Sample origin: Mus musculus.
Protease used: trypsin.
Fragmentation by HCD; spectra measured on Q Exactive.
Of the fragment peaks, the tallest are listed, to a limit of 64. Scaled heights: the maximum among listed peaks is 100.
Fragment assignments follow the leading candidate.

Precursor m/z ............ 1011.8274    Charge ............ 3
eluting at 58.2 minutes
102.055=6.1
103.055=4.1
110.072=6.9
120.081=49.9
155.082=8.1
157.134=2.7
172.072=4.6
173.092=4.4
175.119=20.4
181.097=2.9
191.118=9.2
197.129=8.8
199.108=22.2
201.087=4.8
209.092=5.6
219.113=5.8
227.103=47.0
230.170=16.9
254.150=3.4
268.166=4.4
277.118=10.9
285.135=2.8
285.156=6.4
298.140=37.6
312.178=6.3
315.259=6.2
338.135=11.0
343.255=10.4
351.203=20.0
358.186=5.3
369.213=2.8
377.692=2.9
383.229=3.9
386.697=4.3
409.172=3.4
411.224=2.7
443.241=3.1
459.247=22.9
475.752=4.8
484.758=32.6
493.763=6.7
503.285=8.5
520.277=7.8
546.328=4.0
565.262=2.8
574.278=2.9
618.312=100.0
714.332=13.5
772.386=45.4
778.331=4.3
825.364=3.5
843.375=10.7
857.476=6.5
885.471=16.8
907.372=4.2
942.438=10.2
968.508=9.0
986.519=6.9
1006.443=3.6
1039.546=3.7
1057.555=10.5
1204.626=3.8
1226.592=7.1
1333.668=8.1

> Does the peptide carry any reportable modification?
Yep: a TMT 6/10/11-plex tag on the N-terminus, carbamidomethylation on C2 and oxidation on M21.

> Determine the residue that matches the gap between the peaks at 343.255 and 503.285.
The match is cysteine (C) with carbamidomethylation: gap 160.030, residue mass 160.031.

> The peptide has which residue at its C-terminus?
It is arginine (R).

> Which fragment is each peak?
imm(E)	102.055
imm(H)	110.072
imm(F)	120.081
int PG	155.082
int GN	172.072
int TA	173.092
y1	175.119
int AF-CO	191.118
int EP-CO	199.108
int EA	201.087
int EP-H2O	209.092
int AF	219.113
int EP	227.103
cleaved tag	230.170
int PGL	268.166
int FE	277.118
int FH	285.135
int LGN	285.156
int PEA	298.140
y2	312.178
a1	315.259
b1	343.255
int PGLT	369.213
int PEAL	411.224
y3	459.247
b2	503.285
y4	574.278
b3	618.312
y6-CH4SO	714.332
b5	772.386
y6	778.331
y7-CH4SO	843.375
a6	857.476
b6	885.471
y7	907.372
y8-CH4SO	942.438
b7-H2O	968.508
b7	986.519
y8	1006.443
b8-H2O	1039.546
b8	1057.555
b9	1204.626
y11-CH4SO	1226.592
b10	1333.668

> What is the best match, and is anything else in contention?
(+229.16)-IC(+57.02)DPGLTAFEPEALGNLVEGM(+15.99)DFHR
Assignment confidence: 0.99

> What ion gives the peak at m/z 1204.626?
m/z 1204.626: b9, the first 9 residues (ICDPGLTAF), charge 1+.